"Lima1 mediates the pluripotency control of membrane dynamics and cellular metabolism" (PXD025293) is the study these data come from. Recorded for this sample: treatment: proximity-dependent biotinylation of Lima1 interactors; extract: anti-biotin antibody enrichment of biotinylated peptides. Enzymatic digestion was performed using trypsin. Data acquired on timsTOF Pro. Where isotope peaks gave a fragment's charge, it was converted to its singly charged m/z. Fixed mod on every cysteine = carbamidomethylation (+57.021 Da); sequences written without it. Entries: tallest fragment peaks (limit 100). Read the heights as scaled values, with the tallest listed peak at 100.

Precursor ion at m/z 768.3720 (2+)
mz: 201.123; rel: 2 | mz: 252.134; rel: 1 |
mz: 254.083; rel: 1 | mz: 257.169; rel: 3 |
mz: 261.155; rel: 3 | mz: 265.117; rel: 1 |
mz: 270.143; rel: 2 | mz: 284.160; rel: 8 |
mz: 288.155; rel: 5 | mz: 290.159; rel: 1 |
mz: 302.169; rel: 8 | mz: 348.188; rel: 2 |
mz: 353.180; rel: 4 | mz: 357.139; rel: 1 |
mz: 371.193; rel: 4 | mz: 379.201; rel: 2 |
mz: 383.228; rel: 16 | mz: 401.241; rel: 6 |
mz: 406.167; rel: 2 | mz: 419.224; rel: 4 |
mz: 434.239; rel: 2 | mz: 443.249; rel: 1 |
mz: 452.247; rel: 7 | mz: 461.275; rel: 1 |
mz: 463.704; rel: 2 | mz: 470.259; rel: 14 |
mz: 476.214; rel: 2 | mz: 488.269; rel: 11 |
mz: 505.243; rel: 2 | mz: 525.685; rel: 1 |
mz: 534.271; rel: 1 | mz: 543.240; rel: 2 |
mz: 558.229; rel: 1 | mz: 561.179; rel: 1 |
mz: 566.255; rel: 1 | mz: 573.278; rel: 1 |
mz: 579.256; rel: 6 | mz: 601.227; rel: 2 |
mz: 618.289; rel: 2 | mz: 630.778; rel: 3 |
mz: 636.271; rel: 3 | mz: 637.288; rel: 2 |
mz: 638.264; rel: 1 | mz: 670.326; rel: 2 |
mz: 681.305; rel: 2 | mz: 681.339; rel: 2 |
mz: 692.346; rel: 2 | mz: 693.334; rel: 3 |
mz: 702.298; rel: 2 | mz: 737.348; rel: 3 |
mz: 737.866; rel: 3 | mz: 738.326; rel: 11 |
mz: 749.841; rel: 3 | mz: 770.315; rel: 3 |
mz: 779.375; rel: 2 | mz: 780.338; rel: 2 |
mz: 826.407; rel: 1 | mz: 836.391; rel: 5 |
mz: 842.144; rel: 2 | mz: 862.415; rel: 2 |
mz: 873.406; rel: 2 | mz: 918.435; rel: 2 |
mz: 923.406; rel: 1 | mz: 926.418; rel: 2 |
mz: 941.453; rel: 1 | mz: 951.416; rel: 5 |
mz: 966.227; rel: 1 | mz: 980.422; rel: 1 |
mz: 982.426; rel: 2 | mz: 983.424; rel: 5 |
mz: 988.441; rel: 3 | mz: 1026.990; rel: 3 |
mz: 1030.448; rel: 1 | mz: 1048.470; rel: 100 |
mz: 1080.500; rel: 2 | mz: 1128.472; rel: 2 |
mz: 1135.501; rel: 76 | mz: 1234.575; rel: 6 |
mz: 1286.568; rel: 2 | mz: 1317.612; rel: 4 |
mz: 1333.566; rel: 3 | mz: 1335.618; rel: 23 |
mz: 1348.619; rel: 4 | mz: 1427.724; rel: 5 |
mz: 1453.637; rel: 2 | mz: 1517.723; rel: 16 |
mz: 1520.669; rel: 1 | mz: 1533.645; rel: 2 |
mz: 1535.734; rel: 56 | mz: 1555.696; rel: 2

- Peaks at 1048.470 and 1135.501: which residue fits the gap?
  Observed difference: 87.031. Matching residue: serine (S). Residue mass: 87.032.

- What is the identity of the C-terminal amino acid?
  Lysine [K].

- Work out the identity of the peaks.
  y3 +GGK 261.155 | y4 +S 348.188 | y5 +A 419.224 | y6 +C 579.256 | y7 +L 692.346 | y8 +S 779.375 | y9 +G 836.391 | y10 +D 951.416 | y10++ 476.214 | y11 +P 1048.470 | y12 +S 1135.501 | y13 +V 1234.575 | y14 +T 1335.618 | b2 +TV 201.123 | b3 +T 302.169 | b4 +V 401.241 | b5 +S 488.269 | y11-H2O 1030.448 | y14-H2O 1317.612 | b3-H2O 284.160 | b4-H2O 383.228 | b5-H2O 470.259 | prec 1535.734 | internal-TVS-H2O 270.143 | internal-TVS 288.155 | internal-SPDG 357.139

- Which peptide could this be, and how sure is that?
  TVTVSPDGSLCASGGK
ID confidence: 99%